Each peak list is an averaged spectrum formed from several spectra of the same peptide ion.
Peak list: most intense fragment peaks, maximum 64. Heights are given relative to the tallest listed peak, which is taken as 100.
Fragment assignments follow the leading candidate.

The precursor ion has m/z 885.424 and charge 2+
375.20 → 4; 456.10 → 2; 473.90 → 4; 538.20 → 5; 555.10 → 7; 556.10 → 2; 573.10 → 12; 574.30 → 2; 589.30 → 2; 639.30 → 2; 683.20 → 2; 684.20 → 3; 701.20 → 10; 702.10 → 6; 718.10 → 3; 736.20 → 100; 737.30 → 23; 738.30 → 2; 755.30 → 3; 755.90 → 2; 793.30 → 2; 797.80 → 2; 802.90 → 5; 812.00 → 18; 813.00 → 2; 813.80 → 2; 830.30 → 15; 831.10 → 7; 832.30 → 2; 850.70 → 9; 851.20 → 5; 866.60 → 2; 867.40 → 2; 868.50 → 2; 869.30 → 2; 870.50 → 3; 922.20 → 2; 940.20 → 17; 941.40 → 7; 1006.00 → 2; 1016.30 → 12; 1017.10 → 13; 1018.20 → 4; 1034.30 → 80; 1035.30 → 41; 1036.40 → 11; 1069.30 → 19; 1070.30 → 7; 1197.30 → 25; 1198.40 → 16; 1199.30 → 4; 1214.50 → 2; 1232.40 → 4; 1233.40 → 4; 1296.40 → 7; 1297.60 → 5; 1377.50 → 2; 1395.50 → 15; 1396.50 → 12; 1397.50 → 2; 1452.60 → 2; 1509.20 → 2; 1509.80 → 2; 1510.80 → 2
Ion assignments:
538.20 → y5+
736.20 → y7+ +PT
940.20 → y9+ +GF
1069.30 → y10+ +E
1197.30 → y11+ +Q
1296.40 → y12+ +V
573.10 → b5+
701.20 → b6+ +Q
830.30 → b7+ +E
1034.30 → b9+ +GF
1232.40 → b11+ +PT
1452.60 → b13+ +YG
718.10 → y7-H2O+
922.20 → y9-H2O+
456.10 → b4-H2O+
555.10 → b5-H2O+
683.20 → b6-H2O+
684.20 → b6-NH3+
1016.30 → b9-H2O+
1395.50 → y13+ or b12+
702.10 → b6+ isotope
737.30 → y7+ isotope
1035.30 → b9+ isotope
1070.30 → y10+ isotope
1198.40 → y11+ isotope
1297.60 → y12+ isotope
Proposed peptide: TLC(cam)VVQEGFPTYGGLE (near certain)
Modifications: carbamidomethylation on C3 | Formula: C79H120N18O26S | Calculated monoisotopic mass: 1768.8342 Da | Matched intensity: 74% | Protein: Tryptophanase (tnaA, P0A853) | Location: 296-311

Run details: Species sampled: Escherichia coli. Precursors were fragmented using CID. Fragment m/z values are accurate only to about 0.5.